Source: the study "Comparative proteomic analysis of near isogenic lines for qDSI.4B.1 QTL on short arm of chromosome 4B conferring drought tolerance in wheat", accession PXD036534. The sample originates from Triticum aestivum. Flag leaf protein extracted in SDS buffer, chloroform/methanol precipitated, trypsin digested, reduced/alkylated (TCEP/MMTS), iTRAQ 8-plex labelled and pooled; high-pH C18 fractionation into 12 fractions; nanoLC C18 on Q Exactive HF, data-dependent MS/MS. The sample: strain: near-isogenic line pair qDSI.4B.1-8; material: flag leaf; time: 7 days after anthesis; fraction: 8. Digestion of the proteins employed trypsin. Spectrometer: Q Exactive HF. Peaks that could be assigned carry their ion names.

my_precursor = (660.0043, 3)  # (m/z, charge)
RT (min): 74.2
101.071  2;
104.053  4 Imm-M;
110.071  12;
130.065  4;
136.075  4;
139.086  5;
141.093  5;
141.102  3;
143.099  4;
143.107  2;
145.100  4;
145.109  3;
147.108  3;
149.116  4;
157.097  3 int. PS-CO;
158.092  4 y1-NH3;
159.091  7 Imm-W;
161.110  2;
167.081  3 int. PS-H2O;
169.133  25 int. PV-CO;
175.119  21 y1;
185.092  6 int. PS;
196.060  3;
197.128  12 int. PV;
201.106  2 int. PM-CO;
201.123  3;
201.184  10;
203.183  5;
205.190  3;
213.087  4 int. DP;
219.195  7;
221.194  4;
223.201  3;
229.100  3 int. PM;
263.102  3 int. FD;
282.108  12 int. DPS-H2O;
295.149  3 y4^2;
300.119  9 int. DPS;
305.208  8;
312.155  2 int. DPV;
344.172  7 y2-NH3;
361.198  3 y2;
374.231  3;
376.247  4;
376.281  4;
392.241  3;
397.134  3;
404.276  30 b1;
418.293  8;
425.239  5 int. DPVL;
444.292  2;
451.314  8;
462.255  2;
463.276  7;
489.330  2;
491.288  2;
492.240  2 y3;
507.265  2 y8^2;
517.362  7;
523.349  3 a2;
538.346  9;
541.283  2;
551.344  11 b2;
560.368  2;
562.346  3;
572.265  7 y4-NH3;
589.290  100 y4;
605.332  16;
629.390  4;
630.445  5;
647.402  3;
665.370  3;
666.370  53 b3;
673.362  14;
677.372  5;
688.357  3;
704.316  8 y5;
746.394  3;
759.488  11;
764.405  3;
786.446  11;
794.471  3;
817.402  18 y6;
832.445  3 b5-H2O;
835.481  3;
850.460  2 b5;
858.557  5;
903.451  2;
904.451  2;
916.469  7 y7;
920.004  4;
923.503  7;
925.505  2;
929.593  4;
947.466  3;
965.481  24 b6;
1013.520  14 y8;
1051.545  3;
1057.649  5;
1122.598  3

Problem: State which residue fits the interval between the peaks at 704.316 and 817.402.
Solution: A gap of 113.086 fits leucine or isoleucine (L/I), residue mass 113.084.

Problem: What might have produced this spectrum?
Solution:
1) (+304.21)-VFDPSDPVLDPMWR (confidence 99%)